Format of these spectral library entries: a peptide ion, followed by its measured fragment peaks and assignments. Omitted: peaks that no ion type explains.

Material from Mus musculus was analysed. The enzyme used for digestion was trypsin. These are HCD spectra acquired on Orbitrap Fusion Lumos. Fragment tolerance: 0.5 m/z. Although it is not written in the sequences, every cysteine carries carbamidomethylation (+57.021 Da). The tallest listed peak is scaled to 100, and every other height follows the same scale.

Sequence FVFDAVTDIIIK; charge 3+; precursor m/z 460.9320
120.1 ... 34.9 Imm-F
129.1 ... 5.1 y1-H2O+
147.2 ... 15.2 y1+
219.2 ... 30.5 a2+
229.2 ... 5.2 b2-H2O+
247.2 ... 20.7 b2+
260.3 ... 18.8 y2+
301.4 ... 25.4 y5++
352.0 ... 18.3 y6++
373.3 ... 14.7 y3+
401.3 ... 6.2 y7++
455.1 ... 9.2 precursor-H2O+++
481.3 ... 12.7 a4+
486.3 ... 21.2 y4+
509.3 ... 18.2 b4+
552.4 ... 18.6 b10-H2O++ or a5+
580.2 ... 37.9 b5+
581.2 ... 8.6 b5+ isotope
601.6 ... 36.7 y5+
702.5 ... 100.0 y6+
703.5 ... 28.3 y6+ isotope
Estimated probability: 99%